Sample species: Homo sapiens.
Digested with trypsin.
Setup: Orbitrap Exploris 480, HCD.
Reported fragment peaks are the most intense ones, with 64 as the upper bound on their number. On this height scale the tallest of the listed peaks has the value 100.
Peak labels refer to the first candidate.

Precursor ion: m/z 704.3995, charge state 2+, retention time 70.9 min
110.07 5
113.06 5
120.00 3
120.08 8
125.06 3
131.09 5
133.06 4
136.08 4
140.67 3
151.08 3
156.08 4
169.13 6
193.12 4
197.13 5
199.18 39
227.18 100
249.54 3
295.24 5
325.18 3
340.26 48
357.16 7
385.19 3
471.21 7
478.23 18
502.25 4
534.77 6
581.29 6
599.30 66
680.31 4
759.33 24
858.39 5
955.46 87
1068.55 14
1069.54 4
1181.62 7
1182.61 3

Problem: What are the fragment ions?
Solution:
502.25	y4
599.30	y5 +P
759.33	y6 +C(cam)
858.39	y7 +V
955.46	y8 +P
478.23	y8^2
1068.55	y9 +L
534.77	y9^2
1181.62	y10 +L
227.18	b2 +IL
340.26	b3 +L
581.29	y5-H2O
199.18	a2
169.13	int. PV-CO
197.13	int. PV
357.16	int. PVC(cam)
680.31	int. PVC(cam)PPE

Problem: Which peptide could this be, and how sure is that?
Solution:
1. ILLLPVC(cam)PPEEK (confidence 99%)

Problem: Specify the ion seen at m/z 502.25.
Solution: That's y4 at m/z 502.25, in other words the last 4 residues (PEEK), charge 1+.